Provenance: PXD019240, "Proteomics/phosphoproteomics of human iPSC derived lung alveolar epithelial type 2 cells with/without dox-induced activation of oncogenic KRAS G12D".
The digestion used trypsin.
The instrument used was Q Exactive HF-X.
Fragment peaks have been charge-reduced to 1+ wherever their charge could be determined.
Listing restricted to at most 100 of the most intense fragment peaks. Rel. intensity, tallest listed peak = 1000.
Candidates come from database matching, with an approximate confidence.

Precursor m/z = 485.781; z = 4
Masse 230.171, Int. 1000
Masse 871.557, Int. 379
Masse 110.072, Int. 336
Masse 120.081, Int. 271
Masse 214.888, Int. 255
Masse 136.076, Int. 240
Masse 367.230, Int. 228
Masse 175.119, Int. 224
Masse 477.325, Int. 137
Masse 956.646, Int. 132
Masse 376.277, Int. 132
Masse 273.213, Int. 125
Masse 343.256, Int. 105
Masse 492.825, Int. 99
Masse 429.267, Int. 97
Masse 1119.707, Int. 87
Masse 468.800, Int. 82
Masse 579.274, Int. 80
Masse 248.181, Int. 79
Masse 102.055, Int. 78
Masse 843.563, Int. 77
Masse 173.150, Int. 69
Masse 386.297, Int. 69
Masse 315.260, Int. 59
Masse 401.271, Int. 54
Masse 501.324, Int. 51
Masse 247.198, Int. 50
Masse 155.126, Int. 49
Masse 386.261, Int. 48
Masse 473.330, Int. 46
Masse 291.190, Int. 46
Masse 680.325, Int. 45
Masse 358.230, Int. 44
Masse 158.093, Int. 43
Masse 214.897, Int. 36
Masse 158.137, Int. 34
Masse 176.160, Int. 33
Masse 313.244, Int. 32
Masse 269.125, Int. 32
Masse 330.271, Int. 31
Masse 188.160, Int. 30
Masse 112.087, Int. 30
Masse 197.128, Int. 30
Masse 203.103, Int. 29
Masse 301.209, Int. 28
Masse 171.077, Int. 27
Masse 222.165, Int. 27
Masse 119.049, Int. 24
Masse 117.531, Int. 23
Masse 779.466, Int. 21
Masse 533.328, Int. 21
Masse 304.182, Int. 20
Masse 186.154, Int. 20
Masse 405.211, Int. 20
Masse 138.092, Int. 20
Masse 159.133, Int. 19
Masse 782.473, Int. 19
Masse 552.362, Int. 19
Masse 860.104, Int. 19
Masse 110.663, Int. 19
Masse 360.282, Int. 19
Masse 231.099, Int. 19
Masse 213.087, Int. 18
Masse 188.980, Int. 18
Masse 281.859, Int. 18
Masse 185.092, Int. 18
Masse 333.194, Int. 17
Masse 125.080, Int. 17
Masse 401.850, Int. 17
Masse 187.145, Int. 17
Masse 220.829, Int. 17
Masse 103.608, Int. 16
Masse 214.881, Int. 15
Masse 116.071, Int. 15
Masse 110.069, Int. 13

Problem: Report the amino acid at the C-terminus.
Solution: Arginine, written R.

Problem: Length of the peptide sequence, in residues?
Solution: It has 12 residues.

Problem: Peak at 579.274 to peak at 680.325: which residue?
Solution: The gap amounts to 101.051; the matching residue is threonine (T) at residue mass 101.048.

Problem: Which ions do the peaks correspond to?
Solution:
- 230.17: cleaved tag
- 871.56: b3
- 110.07: immonium H
- 120.08: immonium F
- 136.08: immonium Y
- 367.23: b1
- 175.12: y1
- 492.83: b4 2+
- 579.27: y5
- 102.06: immonium E
- 843.56: a3
- 291.19: b3 3+
- 680.33: y6
- 158.09: y1-NH3
- 112.09: immonium R-NH3
- 405.21: y3

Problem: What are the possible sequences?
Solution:
- (tmt)-HFK(tmt)LYLTSSTER (almost certain)

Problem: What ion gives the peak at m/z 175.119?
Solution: The m/z 175.119 peak is y1, meaning the last residue (R), charge 1+.

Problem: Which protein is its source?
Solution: Disintegrin and metalloproteinase domain-containing protein 17 (ADAM17, P78536), residues 78 to 89.

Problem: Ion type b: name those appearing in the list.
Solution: b1, b3 and b4.